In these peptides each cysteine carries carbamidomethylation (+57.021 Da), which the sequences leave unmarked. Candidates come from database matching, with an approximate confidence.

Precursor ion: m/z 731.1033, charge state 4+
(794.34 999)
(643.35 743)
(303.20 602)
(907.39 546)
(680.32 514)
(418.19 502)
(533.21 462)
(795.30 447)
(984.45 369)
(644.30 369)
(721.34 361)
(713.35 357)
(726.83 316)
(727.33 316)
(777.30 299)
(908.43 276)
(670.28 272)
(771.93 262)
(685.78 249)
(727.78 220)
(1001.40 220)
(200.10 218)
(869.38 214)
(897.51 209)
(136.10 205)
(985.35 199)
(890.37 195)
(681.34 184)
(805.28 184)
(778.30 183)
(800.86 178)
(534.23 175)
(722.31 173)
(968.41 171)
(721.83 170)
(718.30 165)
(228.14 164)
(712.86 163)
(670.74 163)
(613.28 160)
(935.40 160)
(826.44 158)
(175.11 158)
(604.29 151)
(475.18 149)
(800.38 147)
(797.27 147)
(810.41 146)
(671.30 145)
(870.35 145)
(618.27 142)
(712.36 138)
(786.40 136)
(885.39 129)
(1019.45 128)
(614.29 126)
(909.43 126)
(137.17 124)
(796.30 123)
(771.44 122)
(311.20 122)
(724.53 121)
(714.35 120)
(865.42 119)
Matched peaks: 175.11 [y1] | 228.14 [y2-H2O] | 303.20 [y3] | 418.19 [y4] | 533.21 [y5] | 534.23 [y5 isotope] | 613.28 [b10++] | 643.35 [b5] | 644.30 [b5 isotope] | 680.32 [y6] | 681.34 [y6 isotope] | 712.36 [a6] | 777.30 [y7-NH3] | 778.30 [y7-NH3 isotope] | 794.34 [y7] | 795.30 [y7 isotope] | 800.86 [b13++] | 865.42 [b14++] | 869.38 [b7] | 870.35 [b7 isotope] | 890.37 [y8-NH3] | 907.39 [y8] | 908.43 [y8 isotope] | 984.45 [b8] | 985.35 [b8 isotope]
First choice: LRDEEPEDKLNIFEGTQLNFDN[Deamidated]GAR [very strong]
Molecular formula: C125H193N35O46
Theoretical neutral mass: 2920.3839 Da
Share of listed intensity explained: 54%
Bonds covered: 13 of 24
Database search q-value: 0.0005
Organism: Trichodesmium erythraeum

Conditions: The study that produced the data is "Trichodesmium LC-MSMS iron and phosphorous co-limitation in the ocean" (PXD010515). Species of origin: Trichodesmium erythraeum IMS101. Recorded for this sample: strain: IMS101. Cleaved with trypsin. Tandem mass spectra were obtained on Orbitrap Fusion. Fragment tolerance: 0.5 m/z.